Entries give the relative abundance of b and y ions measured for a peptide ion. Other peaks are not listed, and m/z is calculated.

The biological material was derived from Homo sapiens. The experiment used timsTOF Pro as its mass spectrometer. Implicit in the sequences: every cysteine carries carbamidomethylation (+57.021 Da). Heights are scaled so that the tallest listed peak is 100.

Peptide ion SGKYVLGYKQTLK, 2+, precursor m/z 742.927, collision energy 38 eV
> 273.1557 55 "b3+"
> 436.2191 98 "b4+"
> 489.3031 58 "y4+"
> 535.2875 48 "b5+"
> 617.3981 57 "y5+"
> 648.3715 55 "b6+"
> 780.4614 21 "y6+"
> 837.4829 47 "y7+"
> 950.5670 41 "y8+"
> 996.5513 60 "b9+"
> 1049.6354 100 "y9+"
> 1212.6987 7 "y10+"
> 1338.7416 34 "b12+"

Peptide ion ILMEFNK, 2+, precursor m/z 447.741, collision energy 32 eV
> 261.1557 100 "y2+"
> 408.2242 10 "y3+"
> 537.2667 87 "y4+"
> 668.3073 56 "y5+"
> 781.3913 49 "y6+"

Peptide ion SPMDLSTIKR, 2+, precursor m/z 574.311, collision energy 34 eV
> 303.2139 91 "y2+"
> 431.1595 51 "b4+"
> 517.3456 62 "y4+"
> 544.2435 100 "b5+"
> 604.3777 57 "y5+"
> 631.2756 50 "b6+"
> 717.4617 55 "y6+"
> 832.4887 53 "y7+"
> 963.5292 25 "y8+"
> 973.5023 39 "b9+"

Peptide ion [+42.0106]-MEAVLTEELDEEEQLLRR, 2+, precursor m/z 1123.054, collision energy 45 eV
> 303.1009 100 "b2+"
> 374.1380 71 "b3+"
> 473.2065 93 "b4+"
> 814.4894 64 "y6+"
> 945.4234 64 "b8+"
> 1072.5746 92 "y8+"

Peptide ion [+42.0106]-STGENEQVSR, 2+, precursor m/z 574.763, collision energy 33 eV
> 262.1510 100 "y2+"
> 489.2780 92 "y4+"
> 618.3206 61 "y5+"
> 732.3635 61 "y6+"
> 887.3741 43 "b8+"

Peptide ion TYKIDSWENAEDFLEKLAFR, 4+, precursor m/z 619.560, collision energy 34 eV
> 393.2133 100 "b3+"
> 393.2245 45 "y3+"
> 506.2973 36 "b4+"
> 506.3085 42 "y4+"
> 512.3029 44 "y8++"
> 621.3243 83 "b5+"
> 634.3377 70 "y10++"
> 634.4035 37 "y5+"
> 708.3563 71 "b6+"
> 726.8777 87 "y12++"
> 763.4461 71 "y6+"
> 791.3990 65 "y13++"
> 876.5302 35 "y7+"
> 884.4387 7 "y14++"
> 894.4356 32 "b7+"
> 1023.4782 36 "b8+"
> 1023.5986 71 "y8+"
> 1138.6255 53 "y9+"
> 1267.6681 7 "y10+"

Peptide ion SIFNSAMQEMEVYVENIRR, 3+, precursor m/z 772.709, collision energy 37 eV
> 279.6772 57 "y4++"
> 524.7985 39 "y8++"
> 549.2667 27 "b5+"
> 687.3896 59 "y5+"
> 719.3614 47 "y11++"
> 783.3907 95 "y12++"
> 848.9109 100 "y13++"
> 884.4294 42 "y14++"
> 927.9455 37 "y15++"
> 984.9669 86 "y16++"
> 1048.5898 24 "y8+"
> 1058.5011 42 "y17++"

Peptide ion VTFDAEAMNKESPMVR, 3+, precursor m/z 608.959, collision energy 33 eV
> 201.1234 34 "b2+"
> 589.3126 41 "y5+"
> 646.3103 81 "y11++"
> 662.2979 42 "b12++"
> 681.8289 62 "y12++"
> 718.3552 29 "y6+"
> 739.3423 100 "y13++"
> 812.8765 34 "y14++"
> 846.4502 14 "y7+"
> 863.4004 31 "y15++"
> 960.4931 42 "y8+"
> 1091.5336 56 "y9+"

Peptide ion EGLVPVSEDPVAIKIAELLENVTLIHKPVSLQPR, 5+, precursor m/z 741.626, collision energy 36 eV
> 272.1717 20 "y2+"
> 300.1554 60 "b3+"
> 399.2238 43 "b4+"
> 400.2303 54 "y3+"
> 587.8564 70 "y10++"
> 600.3464 32 "y5+"
> 644.3984 44 "y11++"
> 694.9222 100 "y12++"
> 699.4148 56 "y6+"
> 744.4565 58 "y13++"
> 796.4676 71 "y7+"
> 801.4779 43 "y14++"
> 811.4196 25 "b8+"
> 865.9992 50 "y15++"
> 922.5413 46 "y16++"
> 924.5625 46 "y8+"
> 926.4465 16 "b9+"
> 979.0833 58 "y17++"
> 1043.6046 59 "y18++"
> 1061.6215 34 "y9+"
> 1079.1232 21 "y19++"
> 1174.7054 13 "y10+"
> 1193.6049 33 "b12+"
> 1199.7126 53 "y21++"
> 1256.2546 37 "y22++"
> 1388.8373 27 "y12+"
> 1389.8339 5 "y25++"

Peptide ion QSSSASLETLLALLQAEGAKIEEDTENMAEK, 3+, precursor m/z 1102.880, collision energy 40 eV
> 461.1991 57 "b5+"
> 661.3151 77 "b7+"
> 891.4054 30 "b9+"
> 1003.4728 96 "y18++"
> 1060.0148 65 "y19++"
> 1117.5735 42 "b11+"
> 1152.0754 100 "y21++"
> 1323.6626 77 "y24++"
> 1423.7206 81 "y26++"

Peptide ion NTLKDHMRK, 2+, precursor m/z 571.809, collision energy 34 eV
> 216.0979 64 "b2+"
> 434.2544 44 "y3+"
> 571.3133 100 "y4+"
> 572.3038 63 "b5+"
> 686.3403 35 "y5+"
> 814.4352 80 "y6+"
> 927.5193 29 "y7+"
> 996.5043 7 "b8+"
> 1028.5670 12 "y8+"

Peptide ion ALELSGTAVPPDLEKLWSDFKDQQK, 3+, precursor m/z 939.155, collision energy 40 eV
> 427.2551 72 "b4+"
> 514.2871 60 "b5+"
> 743.3934 23 "b8+"
> 793.4203 67 "y6+"
> 842.4618 34 "b9+"
> 938.9756 98 "y15++"
> 939.5146 78 "b10+"
> 987.5020 100 "y16++"
> 1037.0363 41 "y17++"
> 1151.5894 87 "y20++"
> 1181.5586 39 "y9+"
> 1195.1053 74 "y21++"

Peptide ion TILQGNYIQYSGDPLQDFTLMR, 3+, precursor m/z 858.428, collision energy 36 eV
> 328.2231 78 "b3+"
> 419.2435 92 "y3+"
> 456.2816 72 "b4+"
> 520.2912 56 "y4+"
> 560.7946 100 "y9++"
> 618.3081 91 "y10++"
> 627.3461 61 "b6+"
> 646.8188 90 "y11++"
> 667.3596 58 "y5+"
> 782.3865 28 "y6+"
> 790.4094 48 "b7+"
> 903.4935 72 "b8+"
> 910.4451 66 "y7+"
> 1031.5520 62 "b9+"
> 1120.5819 94 "y9+"
> 1292.6304 37 "y11+"